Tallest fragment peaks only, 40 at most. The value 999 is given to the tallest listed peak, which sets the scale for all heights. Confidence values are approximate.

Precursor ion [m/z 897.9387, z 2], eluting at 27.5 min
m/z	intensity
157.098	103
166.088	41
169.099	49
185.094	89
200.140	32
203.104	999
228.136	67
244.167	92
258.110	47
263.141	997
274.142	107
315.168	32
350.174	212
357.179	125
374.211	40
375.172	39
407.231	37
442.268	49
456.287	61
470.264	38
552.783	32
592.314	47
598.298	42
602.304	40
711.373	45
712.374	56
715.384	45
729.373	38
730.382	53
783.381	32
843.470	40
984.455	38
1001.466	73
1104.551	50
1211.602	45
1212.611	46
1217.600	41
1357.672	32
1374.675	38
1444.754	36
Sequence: LENIWDETPLYFAPS (0.99)
PTMs: none
Elemental formula: C85H119N17O26
Error: +6.5 ppm
Cleavages seen: 7 of 14
Measured neutral mass: 1793.863 Da
Peak annotations:
185.094 y2-H2O
203.104 y2
274.142 y3
357.179 b3
374.211 internal-PLY
442.268 a4
470.264 b4
592.314 internal-PLYFA
1001.466 b8
1211.602 b10
1212.611 b10 iso1
1374.675 b11

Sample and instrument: The sample was prepared from Homo sapiens. The study seeks binding partners of UFL1 in breast cancer cells. Flag-tagged UFL1 was pulled down from MG132-treated MDA-MB-231 cells and co-precipitated proteins identified by mass spectrometry. The sample: strain: MDA-MB-231; material: cells; genotype: stable expression of Flag-UFL1; treatment: MG132; anti-Flag pull-down of Flag-UFL1; time: 6 h MG132; extract: anti-Flag immunoprecipitate, in-gel tryptic digest. Digested with trypsin. Instrument: Q Exactive (fragmentation by HCD).